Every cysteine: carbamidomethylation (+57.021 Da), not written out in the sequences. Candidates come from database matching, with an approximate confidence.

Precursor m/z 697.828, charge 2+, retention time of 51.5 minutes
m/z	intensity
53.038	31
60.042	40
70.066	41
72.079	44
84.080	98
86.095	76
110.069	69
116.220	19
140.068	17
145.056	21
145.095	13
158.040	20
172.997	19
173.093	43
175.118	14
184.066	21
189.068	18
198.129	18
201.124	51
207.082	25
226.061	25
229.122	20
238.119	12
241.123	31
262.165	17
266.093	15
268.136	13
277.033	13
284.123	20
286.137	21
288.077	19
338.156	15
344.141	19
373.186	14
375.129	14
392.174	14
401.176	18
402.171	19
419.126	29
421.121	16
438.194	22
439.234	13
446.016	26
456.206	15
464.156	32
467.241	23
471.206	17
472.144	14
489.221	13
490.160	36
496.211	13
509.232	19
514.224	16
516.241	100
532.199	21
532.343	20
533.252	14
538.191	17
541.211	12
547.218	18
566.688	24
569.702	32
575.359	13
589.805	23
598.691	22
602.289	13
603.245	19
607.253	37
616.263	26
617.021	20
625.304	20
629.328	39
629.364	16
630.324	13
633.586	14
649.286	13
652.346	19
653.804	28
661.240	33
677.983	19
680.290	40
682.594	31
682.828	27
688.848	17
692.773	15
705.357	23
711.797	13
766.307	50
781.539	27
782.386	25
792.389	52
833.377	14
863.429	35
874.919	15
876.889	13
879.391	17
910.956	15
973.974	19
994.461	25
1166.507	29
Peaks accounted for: 175.118 is y1 +R | 516.241 is y4 +PED | 629.328 is y5 +I | 792.389 is y6 +Y | 863.429 is y7 +A | 994.461 is y8 +M | 1166.507 is y10 +DG | 229.122 is b2 +ID | 344.141 is b3 +D | 532.199 is b5 +GM | 603.245 is b6 +A | 766.307 is b7 +Y | 879.391 is b8 +I | 401.176 is y3-H2O | 489.221 is y8-NH3^2 | 201.124 is a2 | 419.126 is internal DDGM | 70.066 is imm P | 86.095 is imm L/I
ID: IDDGMAYIPEDR
ID confidence: strong
Mods: none | Calculated monoisotopic mass: 1393.6184 Da | Backbone bonds with an ion: 8 of 11 | Protein: ABC transporter ATP-binding protein (rbsA, I3R4M4) | Residues: 332-343 | Neutral mass: 1393.641 Da | Order taken from the database: I1-D2, P9-D11

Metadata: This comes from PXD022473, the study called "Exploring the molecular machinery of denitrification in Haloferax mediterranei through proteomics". Biological source: Haloferax mediterranei ATCC 33500. Sample conditions: strain: R-4 (ATCC 33500); material: membrane fraction (detergent micelles); genotype: wild type; treatment: anaerobic with 50 mM nitrate (denitrifying); time: 6 days anaerobic incubation; medium: 20% salt water with 0.5% yeast extract; extract: Triton X-100 solubilised membrane proteins; method: reversed-phase peptide LC, positive ESI QTOF, Auto MS/MS. Digestion was done with trypsin. Precursor fragmentation: CID.